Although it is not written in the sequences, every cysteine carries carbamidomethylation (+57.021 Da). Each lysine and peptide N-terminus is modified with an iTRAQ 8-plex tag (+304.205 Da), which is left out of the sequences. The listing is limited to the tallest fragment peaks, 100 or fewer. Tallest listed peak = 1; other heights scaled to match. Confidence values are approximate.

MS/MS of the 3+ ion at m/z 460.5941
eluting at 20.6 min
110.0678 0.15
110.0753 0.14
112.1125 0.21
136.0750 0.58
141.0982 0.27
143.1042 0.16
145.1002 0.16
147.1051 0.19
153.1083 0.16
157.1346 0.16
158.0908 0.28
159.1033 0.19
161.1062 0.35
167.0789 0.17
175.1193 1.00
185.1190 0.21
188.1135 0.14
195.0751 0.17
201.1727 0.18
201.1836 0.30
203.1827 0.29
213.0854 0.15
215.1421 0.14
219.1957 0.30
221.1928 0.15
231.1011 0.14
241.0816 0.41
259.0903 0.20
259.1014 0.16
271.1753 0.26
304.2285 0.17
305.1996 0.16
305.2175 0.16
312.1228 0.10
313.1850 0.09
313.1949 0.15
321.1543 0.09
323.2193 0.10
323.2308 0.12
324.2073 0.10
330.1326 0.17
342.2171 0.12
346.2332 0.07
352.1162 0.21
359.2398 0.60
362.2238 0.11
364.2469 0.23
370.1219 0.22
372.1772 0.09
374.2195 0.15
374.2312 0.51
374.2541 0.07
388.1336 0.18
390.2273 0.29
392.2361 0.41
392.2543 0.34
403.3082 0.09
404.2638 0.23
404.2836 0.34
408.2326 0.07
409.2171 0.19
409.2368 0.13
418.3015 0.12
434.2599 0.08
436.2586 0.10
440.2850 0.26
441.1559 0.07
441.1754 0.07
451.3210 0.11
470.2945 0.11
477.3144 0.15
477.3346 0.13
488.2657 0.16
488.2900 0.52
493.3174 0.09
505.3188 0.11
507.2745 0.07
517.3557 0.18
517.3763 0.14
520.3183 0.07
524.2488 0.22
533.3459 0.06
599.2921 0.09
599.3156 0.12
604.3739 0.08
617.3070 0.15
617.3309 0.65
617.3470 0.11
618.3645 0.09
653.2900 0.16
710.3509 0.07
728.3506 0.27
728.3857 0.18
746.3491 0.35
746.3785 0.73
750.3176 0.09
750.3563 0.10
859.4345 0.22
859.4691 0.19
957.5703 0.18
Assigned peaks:
ion	m/z
imm(Y)	136.08
y1-NH3	158.09
y1	175.12
whole tag	305.22
y2-NH3	321.15
b1	404.28
y3	409.22
b2	517.36
y4	524.25
y5	653.29
y6	750.36
Proposed sequence: VLIPEN(+0.98)AYR
Estimated confidence: 98%
Alternatives: n/a
Modifications: deamidation on N6 | Monoisotopic mass: 1378.7763 Da | Mass error: -11.5 ppm | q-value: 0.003 | From protein: Clathrin heavy chain (Ahy_B10g103140, A0A444X3L0) | Protein positions: 975-983 | Order not fixed by the main ion series: A7-Y8

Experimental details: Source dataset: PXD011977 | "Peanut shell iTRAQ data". organism=Arachis hypogaea. Recorded for this sample: run type: fraction series; material: shell; extract: high-pH reversed-phase peptide fraction; itraq channels: mixed treatment conditions. Cleaved with trypsin. Tandem mass spectra were obtained on TripleTOF 5600.